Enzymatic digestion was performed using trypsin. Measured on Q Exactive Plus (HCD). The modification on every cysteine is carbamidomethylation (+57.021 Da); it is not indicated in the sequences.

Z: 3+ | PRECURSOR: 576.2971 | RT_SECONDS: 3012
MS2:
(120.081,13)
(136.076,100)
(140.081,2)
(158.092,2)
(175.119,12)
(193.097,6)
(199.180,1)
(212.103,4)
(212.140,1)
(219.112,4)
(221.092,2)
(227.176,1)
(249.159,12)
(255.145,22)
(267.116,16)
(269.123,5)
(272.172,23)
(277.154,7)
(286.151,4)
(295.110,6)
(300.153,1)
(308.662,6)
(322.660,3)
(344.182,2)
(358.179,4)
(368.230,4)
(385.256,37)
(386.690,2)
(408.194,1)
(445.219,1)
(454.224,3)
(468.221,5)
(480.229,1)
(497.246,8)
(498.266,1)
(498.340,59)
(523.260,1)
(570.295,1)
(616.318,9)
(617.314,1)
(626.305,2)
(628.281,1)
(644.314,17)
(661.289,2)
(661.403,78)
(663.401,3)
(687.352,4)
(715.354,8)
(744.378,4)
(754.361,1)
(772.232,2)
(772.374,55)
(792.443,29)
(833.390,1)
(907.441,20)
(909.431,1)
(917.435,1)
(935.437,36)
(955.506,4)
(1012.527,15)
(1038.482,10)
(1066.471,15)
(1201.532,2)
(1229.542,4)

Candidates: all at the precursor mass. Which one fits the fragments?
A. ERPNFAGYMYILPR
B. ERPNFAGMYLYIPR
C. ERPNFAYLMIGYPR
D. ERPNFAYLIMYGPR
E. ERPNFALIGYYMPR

Option A. For the b and y ions, the match counts are 20 for A, 15 for B, 9 for C, 9 for D and 9 for E.

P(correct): 99%
Matched peaks: imm Y at 136.08, y5 at 661.40, y4 at 498.34, b7 at 772.37, y3 at 385.26, b8 at 935.44, y6 at 792.44, y2 at 272.17, y2-17 at 255.15, a8 at 907.44, b5 at 644.31, int(YM-28) at 267.12, y8 at 1012.53, b9 at 1066.47, imm F at 120.08, int(YI-28) at 249.16, y1 at 175.12, a9 at 1038.48, a5 at 616.32, b4 at 497.25, b6 at 715.35, int(YI) at 277.15, int(YM) at 295.11, int(GY-28) at 193.10, b8^2 at 468.22, b2-17 at 269.12, b10 at 1229.54, a6 at 687.35, b2 at 286.15, int(FA) at 219.11, int(PN) at 212.10, a7 at 744.38, b6^2 at 358.18, y3-17 at 368.23, y7 at 955.51, b5^2 at 322.66, b7^2 at 386.69, int(GY) at 221.09, y1-17 at 158.09, b5-18 at 626.31, b7-18 at 754.36, int(MYI) at 408.19, int(IL-28) at 199.18, precursor-18^3 at 570.30, int(IL) at 227.18